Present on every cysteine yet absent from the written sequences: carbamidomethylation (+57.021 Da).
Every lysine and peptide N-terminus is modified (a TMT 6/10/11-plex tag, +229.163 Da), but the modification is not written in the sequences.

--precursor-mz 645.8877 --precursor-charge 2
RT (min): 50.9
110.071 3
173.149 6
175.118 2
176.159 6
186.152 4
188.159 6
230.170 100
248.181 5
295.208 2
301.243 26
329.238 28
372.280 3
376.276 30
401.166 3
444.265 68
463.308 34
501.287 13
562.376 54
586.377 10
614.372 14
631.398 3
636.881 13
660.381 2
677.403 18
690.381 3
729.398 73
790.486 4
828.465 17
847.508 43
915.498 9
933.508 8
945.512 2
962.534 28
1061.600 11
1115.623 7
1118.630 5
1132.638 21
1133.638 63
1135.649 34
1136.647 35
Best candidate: VDGLDVSK
Estimated probability: 99%
Formula: C51[13C]8H101N11[15N]2O18
Precursor mass error: +0.9 ppm
Termini: one end was not made by the enzyme
Order not fixed by the main ion series: none
Annotation: whole tag = 230.170; a1 = 301.243; b1 = 329.238; y1 = 376.276; int DGLD = 401.166; b2 = 444.265; y2 = 463.308; b3 = 501.287; y3 = 562.376; a4 = 586.377; b4 = 614.372; precursor-H2O²⁺ = 636.881; y4-NH3 = 660.381; y4 = 677.403; b5 = 729.398; y5 = 790.486; b6 = 828.465; y6 = 847.508; b7 = 915.498; y7-NH3 = 945.512; y7 = 962.534

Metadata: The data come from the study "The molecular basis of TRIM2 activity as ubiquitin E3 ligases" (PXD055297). Species in the dataset: Homo sapiens and Mus musculus. Experimental condition: method: TMT isobaric labelling, high pH reversed-phase fractionation, nanoLC-MS/MS DDA; fraction: fraction 11. Protein digestion was performed with trypsin. MS/MS fragmentation: HCD.